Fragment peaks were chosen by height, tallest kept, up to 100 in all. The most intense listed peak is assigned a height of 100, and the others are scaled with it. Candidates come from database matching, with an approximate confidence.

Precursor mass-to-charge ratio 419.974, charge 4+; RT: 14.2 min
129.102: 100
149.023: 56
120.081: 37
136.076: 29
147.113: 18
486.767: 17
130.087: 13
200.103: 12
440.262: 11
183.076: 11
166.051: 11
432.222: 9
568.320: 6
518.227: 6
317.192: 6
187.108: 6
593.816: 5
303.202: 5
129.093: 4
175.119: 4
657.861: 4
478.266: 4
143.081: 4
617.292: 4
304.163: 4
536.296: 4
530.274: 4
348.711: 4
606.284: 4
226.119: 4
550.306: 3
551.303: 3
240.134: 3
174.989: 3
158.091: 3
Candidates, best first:
- AQYKDVFEKQHGVK, 0.99
Chemical formula: C76H117N21O22
Monoisotopic mass: 1675.8682 Da
Explained intensity: 66%
Cleavages seen: 10 of 13
From protein: Dihydrolipoyllysine-residue succinyltransferase component of 2-oxoglutarate dehydrogenase complex (sucB, A0A0H3C529)
Observed mass: 1675.867 Da
Stretches of unproven order: A1-Q2, F7-E8, G12-V13
Assignments: {"y1-H2O": 129.102, "imm(F)": 120.081, "imm(Y)": 136.076, "y1": 147.113, "y8++": 486.767, "y1-NH3": 130.087, "b2": 200.103, "y4": 440.262, "b2-NH3": 183.076, "y5": 568.320, "y10++": 593.816, "y3": 303.202, "y11++": 657.861, "y9++": 536.296, "y6++": 348.711, "b5": 606.284}

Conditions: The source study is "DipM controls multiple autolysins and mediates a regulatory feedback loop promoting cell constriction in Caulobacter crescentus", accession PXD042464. This one is from Caulobacter vibrioides. Sample conditions: strain: NA1000 derivative; material: cells; extract: anti-FLAG co-immunoprecipitation after formaldehyde crosslinking. Digestion protease: trypsin. The mass spectrometer used was Q Exactive Plus, with HCD as the fragmentation method.